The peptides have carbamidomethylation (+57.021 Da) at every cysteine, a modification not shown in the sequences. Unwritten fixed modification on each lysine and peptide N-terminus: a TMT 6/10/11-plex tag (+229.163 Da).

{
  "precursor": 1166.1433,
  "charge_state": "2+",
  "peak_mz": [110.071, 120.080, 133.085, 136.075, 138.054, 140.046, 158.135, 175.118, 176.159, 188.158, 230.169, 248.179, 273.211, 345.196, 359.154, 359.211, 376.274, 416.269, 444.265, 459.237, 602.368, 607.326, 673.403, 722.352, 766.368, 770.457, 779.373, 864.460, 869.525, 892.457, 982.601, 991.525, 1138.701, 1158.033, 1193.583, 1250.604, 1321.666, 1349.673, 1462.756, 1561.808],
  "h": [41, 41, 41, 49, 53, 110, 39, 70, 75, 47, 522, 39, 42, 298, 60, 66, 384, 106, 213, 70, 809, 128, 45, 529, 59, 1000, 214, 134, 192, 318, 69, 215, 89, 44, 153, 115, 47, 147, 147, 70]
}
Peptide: DVYDGLVSDGVIVPAPEK (confidence 0.99)
Modifications: only the fixed ones
Intensity explained: 86%
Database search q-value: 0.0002
Organism: Nematostella vectensis
Fragment ions:
Imm-Y	136.075
whole tag	230.169
b1	345.196
int(VSDG)	359.154
y1	376.274
a2	416.269
b2	444.265
y3	602.368
b3	607.326
y4	673.403
b4	722.352
y5	770.457
b5	779.373
a6	864.460
y6	869.525
b6	892.457
y7	982.601
b7	991.525
y9	1138.701
b9	1193.583
b10	1250.604
b11	1349.673
b12	1462.756

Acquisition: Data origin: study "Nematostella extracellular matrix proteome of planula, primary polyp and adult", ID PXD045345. Species of origin: Nematostella vectensis. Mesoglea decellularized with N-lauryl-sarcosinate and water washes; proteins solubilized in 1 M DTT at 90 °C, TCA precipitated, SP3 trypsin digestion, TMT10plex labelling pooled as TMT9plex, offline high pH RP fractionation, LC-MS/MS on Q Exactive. The sample: material: decellularized mesoglea (extracellular matrix). Enzyme used for proteolysis: trypsin. Run on Q Exactive.